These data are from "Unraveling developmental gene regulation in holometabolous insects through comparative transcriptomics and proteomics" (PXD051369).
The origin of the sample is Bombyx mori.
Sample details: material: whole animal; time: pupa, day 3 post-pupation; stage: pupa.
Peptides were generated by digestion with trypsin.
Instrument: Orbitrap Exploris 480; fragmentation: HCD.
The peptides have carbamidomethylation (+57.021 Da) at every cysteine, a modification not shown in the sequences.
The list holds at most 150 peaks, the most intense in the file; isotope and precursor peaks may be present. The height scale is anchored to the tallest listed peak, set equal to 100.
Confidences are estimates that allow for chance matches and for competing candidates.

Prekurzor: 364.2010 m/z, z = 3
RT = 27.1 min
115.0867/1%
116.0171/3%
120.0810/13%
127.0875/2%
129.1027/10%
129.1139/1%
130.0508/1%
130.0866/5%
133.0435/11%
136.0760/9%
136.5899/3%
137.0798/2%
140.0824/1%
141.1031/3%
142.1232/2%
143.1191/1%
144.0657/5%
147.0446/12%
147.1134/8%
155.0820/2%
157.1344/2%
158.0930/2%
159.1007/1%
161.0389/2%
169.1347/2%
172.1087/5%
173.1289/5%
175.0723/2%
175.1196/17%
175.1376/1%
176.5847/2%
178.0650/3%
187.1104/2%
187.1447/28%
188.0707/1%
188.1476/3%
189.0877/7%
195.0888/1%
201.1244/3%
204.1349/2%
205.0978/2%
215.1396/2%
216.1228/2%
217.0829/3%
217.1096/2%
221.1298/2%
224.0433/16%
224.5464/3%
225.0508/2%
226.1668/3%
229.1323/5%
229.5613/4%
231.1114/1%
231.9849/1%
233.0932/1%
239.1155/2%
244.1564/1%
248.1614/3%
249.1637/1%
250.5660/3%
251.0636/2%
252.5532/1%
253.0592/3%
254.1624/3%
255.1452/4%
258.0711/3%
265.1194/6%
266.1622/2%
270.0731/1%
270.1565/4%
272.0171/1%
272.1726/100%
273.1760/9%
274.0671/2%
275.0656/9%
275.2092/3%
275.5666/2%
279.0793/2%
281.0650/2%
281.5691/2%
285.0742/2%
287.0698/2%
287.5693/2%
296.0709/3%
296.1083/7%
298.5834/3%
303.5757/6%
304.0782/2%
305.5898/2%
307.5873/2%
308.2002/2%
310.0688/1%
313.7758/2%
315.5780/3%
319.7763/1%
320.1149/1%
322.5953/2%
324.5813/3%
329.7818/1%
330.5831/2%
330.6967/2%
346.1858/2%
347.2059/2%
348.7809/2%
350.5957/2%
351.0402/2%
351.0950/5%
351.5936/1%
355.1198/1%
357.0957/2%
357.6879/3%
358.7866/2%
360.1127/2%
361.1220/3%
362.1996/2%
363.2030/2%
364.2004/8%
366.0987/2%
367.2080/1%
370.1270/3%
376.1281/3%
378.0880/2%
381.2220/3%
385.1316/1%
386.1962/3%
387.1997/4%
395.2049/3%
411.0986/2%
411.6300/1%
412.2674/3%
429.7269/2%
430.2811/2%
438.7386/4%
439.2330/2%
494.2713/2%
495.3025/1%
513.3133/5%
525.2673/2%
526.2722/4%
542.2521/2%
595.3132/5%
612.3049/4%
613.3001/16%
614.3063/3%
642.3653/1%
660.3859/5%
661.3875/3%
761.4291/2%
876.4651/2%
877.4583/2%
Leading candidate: TIDTFTHKK
Chance of being right: 0.99
Modified residues: none; Molecular formula: C49H79N13O15; Theoretical neutral mass: 1089.5819 Da; Intensity explained: 19%; Bond coverage: 7 of 8; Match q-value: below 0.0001; Source protein: Aldehyde dehydrogenase domain-containing protein (692988, A0A8R2M378); Organism: Bombyx mori; Order not fixed by the main ion series: T1-I2
Fragment ions: 147.1134 [y1 +K], 275.2092 [y2 +K], 412.2674 [y3 +H], 513.3133 [y4 +T], 660.3859 [y5 +F], 330.6967 [y5++], 761.4291 [y6 +T], 381.2220 [y6++], 876.4651 [y7 +D], 438.7386 [y7++], 215.1396 [b2 +TI], 129.1027 [y1-H2O], 130.0866 [y1-NH3], 495.3025 [y4-H2O], 248.1614 [y4-H2O++], 642.3653 [y5-H2O], 429.7269 [y7-H2O++], 187.1447 [a2], 364.2004 [prec+++], 120.0810 [imm. F], 188.1476 [a2 isotope], 661.3875 [y5 isotope]